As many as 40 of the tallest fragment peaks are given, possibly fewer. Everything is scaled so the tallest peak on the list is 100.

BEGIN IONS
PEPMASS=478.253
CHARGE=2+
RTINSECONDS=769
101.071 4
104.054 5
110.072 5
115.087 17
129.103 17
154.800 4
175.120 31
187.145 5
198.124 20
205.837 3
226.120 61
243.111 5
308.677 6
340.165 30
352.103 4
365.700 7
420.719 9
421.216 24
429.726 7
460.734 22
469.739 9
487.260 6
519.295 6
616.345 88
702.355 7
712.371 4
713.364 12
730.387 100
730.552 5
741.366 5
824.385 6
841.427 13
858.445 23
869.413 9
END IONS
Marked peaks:
y1	175.120
y4	519.295
y5	616.345
y5^2	308.677
y6	730.387
y6^2	365.700
y7	858.445
y7^2	429.726
b2	226.120
b3	340.165
y6-H2O	712.371
y6-NH3	713.364
y7-NH3	841.427
y7-H2O^2	420.719
y7-NH3^2	421.216
a2	198.124
precursor-NH3^2	469.739
int(QN)	243.111
Imm-Q	101.071
Plausible peptides:
* PQNPTKDR [confident]
Formula: C39H66N14O14
Matched intensity: 79%
Bond coverage: 5 of 7
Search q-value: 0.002
Order not shown by the fragments: T5-D7

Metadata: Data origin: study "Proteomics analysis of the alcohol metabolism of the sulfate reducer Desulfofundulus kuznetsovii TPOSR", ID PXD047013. Source organism: Desulfofundulus sp. TPOSR. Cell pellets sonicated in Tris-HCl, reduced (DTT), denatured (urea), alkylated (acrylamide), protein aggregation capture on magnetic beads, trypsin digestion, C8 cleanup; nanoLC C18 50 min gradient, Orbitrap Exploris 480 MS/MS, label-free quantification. The sample: strain: TPOSR (DSM 110707); genome: GCF_011393055.1; material: cells; treatment: methanol (20 mM) as electron donor; time: mid-exponential phase. The digestion used trypsin. Measured on Orbitrap Exploris 480 (HCD).